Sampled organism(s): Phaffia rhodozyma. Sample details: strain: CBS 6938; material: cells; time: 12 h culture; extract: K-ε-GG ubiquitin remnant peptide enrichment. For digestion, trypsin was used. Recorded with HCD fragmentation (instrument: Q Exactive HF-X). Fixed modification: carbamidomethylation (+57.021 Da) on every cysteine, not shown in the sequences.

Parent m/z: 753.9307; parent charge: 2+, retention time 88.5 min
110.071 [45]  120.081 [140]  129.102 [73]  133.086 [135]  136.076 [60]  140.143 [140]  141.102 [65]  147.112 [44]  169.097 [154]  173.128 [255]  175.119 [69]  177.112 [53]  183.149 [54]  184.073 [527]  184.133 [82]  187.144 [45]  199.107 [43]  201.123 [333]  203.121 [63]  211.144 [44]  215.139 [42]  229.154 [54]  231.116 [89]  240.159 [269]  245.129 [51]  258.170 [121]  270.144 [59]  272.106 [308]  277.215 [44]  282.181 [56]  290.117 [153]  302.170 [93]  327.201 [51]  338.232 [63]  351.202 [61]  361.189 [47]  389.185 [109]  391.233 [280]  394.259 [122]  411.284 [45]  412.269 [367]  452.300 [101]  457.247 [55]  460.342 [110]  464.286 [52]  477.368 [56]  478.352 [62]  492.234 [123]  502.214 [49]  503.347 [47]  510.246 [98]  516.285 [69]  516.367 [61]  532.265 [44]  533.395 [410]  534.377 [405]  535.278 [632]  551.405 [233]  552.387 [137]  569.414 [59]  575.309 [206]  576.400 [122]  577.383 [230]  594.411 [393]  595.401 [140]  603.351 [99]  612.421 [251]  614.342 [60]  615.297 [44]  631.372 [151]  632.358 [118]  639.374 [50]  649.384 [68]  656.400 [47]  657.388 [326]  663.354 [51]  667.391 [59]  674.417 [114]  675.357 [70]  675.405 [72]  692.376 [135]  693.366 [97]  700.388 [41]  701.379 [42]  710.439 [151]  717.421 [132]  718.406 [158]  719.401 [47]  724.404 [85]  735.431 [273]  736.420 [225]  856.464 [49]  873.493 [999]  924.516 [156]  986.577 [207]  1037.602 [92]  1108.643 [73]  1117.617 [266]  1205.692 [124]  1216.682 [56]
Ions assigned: y_1 147.112, y_3 391.233, y_6 724.404, y_8 924.516, y_9 1037.602, y_10 1108.643, y_11 1205.692, y_11^2+ 603.351, b_2 201.123, b_3 302.170, y_1-H2O 129.102, a_2 173.128, imm(F) 120.081
Best match: SITPAISIFSVPFK (confidence 90%)
PTMs: none; Precursor error: -1.7 ppm; Bonds covered: 8 of 13; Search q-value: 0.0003; Organism: Phaffia rhodozyma; Measured neutral mass: 1505.847 Da; Residues the ladder does not order: S1-I2, S7-I8, F9-V11, P12-F13